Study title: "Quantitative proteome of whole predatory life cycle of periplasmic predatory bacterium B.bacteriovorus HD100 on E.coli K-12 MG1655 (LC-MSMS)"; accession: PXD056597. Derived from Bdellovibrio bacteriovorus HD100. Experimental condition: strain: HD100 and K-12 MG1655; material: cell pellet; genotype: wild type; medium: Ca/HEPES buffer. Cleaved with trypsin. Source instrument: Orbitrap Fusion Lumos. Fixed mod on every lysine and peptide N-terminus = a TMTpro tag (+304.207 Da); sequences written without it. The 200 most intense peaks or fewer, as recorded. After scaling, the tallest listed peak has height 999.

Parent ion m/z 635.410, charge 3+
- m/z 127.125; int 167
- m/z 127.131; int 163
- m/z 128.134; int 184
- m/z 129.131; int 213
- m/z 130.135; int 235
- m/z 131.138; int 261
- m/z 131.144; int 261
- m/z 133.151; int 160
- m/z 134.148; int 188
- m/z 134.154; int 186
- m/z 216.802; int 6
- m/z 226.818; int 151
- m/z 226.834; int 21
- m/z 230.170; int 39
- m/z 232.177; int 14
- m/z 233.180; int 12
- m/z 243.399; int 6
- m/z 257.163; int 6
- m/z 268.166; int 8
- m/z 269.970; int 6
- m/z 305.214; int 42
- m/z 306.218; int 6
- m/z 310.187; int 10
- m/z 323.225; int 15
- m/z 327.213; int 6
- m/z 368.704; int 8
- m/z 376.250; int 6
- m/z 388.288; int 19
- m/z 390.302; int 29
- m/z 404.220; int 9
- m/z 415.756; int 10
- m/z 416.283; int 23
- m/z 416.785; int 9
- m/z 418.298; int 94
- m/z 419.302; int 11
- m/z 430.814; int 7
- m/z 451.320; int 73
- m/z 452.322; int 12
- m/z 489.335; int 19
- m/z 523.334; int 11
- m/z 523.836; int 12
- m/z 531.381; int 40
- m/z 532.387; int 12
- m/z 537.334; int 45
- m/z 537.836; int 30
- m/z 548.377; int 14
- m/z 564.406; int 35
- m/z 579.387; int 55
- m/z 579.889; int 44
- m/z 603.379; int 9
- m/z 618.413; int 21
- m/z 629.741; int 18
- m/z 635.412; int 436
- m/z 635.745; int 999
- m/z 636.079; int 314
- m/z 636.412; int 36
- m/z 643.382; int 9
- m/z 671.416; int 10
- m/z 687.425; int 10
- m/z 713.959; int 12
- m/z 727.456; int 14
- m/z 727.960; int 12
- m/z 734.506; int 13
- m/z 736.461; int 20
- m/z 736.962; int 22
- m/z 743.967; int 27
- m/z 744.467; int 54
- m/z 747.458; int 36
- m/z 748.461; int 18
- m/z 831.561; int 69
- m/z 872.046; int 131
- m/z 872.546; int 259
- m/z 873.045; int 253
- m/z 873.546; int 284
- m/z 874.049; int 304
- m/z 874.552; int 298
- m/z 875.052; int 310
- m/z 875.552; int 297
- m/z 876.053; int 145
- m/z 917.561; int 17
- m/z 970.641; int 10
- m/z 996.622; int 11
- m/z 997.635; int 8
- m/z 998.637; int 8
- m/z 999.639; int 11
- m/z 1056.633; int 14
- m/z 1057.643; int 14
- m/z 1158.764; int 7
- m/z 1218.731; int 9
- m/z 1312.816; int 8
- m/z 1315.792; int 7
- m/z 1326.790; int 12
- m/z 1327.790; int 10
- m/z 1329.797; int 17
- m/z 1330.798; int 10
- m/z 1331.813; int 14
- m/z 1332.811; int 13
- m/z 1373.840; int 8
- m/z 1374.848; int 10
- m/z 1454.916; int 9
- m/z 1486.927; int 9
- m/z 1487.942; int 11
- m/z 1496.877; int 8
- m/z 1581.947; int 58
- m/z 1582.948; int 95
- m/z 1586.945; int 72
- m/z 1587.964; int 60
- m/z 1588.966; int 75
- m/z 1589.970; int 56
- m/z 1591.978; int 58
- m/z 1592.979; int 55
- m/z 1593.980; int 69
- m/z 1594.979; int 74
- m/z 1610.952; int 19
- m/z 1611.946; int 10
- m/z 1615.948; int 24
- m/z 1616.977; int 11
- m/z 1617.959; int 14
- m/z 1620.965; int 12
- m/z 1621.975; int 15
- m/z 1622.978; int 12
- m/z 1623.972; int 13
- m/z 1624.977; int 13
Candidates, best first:
- ILSEGLRPGLLK - 0.99
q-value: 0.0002
Species: Bdellovibrio bacteriovorus
Observed mass: 1903.208 Da
Residues whose order the peaks leave open: G5-L6, G9-L10
Assignments: 451.32 = y1; 564.41 = y2; 734.51 = y4; 831.56 = y5; 416.28 = y5(2+); 579.39 = y8(2+); 1373.84 = y10; 687.43 = y10(2+); 1486.93 = y11; 743.97 = y11(2+); 418.30 = b1; 531.38 = b2; 618.41 = b3; 747.46 = b4; 917.56 = b6; 537.33 = b7(2+); 727.46 = b11(2+); 970.64 = y6-NH3; 1056.63 = b7-NH3; 390.30 = a1; 629.74 = precursor-NH3(3+); 635.41 = precursor(3+); 268.17 = internal PGL; 327.21 = internal GLR; 305.21 = tag ion; 127.13 = reporter ion; 127.13 = reporter ion; 128.13 = reporter ion; 129.13 = reporter ion; 130.14 = reporter ion; 131.14 = reporter ion; 131.14 = reporter ion; 133.15 = reporter ion; 134.15 = reporter ion; 134.15 = reporter ion; 306.22 = tag ion+i; 416.79 = y5(2+)+i; 419.30 = b1+i; 452.32 = y1+i; 532.39 = b2+i; 537.84 = b7(2+)+i; 579.89 = y8(2+)+i; 727.96 = b11(2+)+i; 748.46 = b4+i; 1057.64 = b7-NH3+i; 1374.85 = y10+i; 1487.94 = y11+i